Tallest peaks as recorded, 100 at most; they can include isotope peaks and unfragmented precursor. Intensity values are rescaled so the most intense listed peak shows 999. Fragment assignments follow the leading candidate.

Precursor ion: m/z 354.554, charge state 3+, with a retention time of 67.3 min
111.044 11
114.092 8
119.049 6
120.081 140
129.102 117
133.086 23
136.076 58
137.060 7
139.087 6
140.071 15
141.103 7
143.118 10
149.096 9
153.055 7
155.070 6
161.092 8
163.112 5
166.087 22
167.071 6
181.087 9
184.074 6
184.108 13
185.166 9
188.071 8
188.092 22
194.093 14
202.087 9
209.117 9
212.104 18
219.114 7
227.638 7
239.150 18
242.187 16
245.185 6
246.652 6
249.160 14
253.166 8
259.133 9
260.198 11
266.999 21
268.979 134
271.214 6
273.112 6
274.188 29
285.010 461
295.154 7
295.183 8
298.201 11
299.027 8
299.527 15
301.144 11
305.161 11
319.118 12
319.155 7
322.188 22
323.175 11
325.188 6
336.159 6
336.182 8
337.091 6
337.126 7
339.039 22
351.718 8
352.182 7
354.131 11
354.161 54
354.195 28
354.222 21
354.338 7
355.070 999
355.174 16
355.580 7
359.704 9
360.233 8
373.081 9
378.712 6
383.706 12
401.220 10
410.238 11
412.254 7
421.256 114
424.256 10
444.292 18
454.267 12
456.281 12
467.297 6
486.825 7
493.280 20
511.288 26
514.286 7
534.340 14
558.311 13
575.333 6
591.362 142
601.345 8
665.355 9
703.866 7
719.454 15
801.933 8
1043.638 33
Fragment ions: y1+ 166.087 | y2+ 322.188 | y3+ 421.256 | y4+ 534.340 | y5+ 591.362 | y6+ 719.454 | y6++ 360.233 | y8++ 467.297 | y2-NH3+ 305.161 | y6-NH3++ 351.718 | b2-H2O+ 212.104 | b3-H2O+ 325.188 | b4-NH3+ 454.267 | b4-NH3++ 227.638 | b5-NH3+ 511.288 | immonium F 120.081
Best match: QTLKGIVRF
Confidence: 0.99
Modifications: none; Monoisotopic mass: 1060.6393 Da; Explained intensity: 18%; Protein match: Integrin alpha-4 (ITGA4, P13612); Observed mass: 1060.640 Da

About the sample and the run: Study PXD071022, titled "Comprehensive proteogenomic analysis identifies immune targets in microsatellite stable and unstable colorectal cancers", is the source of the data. Species sampled: Homo sapiens. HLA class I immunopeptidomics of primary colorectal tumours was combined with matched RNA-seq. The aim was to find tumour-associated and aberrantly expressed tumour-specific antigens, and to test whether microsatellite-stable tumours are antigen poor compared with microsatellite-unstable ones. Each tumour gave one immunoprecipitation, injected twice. Conditions of this sample: material: primary tumor tissue (colon); clinical group: colorectal adenocarcinoma; extract: HLA class I peptides (W6/32 immunoprecipitation). Keep in mind that nobody digested this sample with a protease before measuring it. Spectra were acquired on Orbitrap Ascend.